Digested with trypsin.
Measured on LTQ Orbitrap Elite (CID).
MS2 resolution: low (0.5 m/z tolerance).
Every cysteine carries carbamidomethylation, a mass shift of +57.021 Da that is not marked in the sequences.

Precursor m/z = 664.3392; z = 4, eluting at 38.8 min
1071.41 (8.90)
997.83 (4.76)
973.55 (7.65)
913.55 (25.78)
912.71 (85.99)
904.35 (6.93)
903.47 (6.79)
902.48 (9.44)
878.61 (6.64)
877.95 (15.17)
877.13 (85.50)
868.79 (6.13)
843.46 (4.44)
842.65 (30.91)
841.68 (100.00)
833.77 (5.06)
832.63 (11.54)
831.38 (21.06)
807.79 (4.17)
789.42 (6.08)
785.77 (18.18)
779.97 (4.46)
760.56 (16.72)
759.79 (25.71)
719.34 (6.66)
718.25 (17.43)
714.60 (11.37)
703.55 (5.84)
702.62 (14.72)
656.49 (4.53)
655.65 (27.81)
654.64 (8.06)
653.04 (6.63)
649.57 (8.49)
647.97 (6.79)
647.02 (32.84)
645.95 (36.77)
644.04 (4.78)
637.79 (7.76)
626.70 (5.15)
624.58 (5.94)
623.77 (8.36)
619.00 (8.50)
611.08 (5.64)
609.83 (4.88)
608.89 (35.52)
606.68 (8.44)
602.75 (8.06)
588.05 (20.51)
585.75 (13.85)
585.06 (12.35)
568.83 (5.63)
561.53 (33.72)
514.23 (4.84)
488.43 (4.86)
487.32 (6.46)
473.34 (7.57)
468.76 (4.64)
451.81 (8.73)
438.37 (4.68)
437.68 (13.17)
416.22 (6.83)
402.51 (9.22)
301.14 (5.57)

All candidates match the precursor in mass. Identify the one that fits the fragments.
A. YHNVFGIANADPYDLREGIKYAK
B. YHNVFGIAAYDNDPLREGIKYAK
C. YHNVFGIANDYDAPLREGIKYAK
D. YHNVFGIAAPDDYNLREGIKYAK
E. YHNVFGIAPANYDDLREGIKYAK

YHNVFGIAAYDNDPLREGIKYAK, choice B. Matched b and y ion counts: 17 for A, 27 for B, 20 for C, 21 for D and 18 for E.

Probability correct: 99%
Annotated peaks: y14^2+ = 841.68 | y16^2+ = 912.71 | y15^2+ = 877.13 | y16^3+ = 608.89 | y14^3+ = 561.53 | y13^2+ = 759.79 | b7 = 831.38 | y10^2+ = 588.05 | y21^3+ = 785.77 | b6 = 718.25 | y12^2+ = 702.62 | y15^3+ = 585.06 | y14-18^2+ = 832.63 | y19^3+ = 714.60 | b8 = 902.48 | y19^2+ = 1071.41 | b8^2+ = 451.81 | b9 = 973.55 | b7^2+ = 416.22 | b8 isotope = 903.47 | b6 isotope = 719.34 | b9^2+ = 487.32 | b14^2+ = 789.42 | b10^2+ = 568.83 | b2 = 301.14 | b4 = 514.23